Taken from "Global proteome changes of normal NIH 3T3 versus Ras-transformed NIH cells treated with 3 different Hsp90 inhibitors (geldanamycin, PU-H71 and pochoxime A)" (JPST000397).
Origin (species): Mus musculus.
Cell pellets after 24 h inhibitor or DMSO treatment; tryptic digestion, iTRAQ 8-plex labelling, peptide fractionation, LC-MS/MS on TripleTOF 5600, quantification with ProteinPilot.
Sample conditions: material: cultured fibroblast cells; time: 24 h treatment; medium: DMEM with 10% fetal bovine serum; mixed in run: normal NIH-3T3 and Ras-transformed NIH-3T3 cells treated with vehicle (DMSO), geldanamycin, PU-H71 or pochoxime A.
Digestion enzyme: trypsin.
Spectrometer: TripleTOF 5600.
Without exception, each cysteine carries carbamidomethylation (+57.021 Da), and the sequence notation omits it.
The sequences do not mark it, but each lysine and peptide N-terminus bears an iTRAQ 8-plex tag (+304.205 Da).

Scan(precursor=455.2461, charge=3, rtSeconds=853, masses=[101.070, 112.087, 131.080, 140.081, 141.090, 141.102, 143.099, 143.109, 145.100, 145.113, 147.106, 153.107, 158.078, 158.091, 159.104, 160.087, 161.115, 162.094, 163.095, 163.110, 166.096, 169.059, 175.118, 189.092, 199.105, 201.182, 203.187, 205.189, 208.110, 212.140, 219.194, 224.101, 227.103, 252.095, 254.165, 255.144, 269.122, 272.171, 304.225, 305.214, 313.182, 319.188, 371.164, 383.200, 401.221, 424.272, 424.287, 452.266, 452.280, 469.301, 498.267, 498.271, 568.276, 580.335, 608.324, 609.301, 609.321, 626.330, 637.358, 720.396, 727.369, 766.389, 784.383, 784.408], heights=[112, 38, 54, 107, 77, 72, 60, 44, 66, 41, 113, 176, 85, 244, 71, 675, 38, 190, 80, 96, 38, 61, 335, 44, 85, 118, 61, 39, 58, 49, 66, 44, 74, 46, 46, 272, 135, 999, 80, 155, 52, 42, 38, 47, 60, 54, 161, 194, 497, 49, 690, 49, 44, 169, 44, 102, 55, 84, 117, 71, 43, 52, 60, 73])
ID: FQGTQPEPR
Confidence: secure, 99%
Runners-up: none close
Modified residues: only the fixed ones
Calculated mass: 1362.7199 Da
Precursor error: -2.5 ppm
Cleavages seen: 7 of 8
Protein match: 3-mercaptopyruvate sulfurtransferase (Mpst, Q99J99)
Position in protein: 189-197
Taxon: Mus musculus
Order not fixed by the main ion series: P6-E7
Annotated peaks: 272.171 (y2), 498.267 (y4), 452.280 (b1), 175.118 (y1), 255.144 (y2-NH3), 158.091 (y1-NH3), 580.335 (b2), 424.287 (a1), 305.214 (whole tag), 637.358 (b3), 101.070 (immonium Q), 609.301 (y5-NH3), 199.105 (int PE-CO), 626.330 (y5), 227.103 (int PE), 720.396 (b4-H2O), 784.383 (y7), 766.389 (y7-H2O), 383.200 (y3-H2O), 727.369 (y6), 112.087 (immonium R-NH3)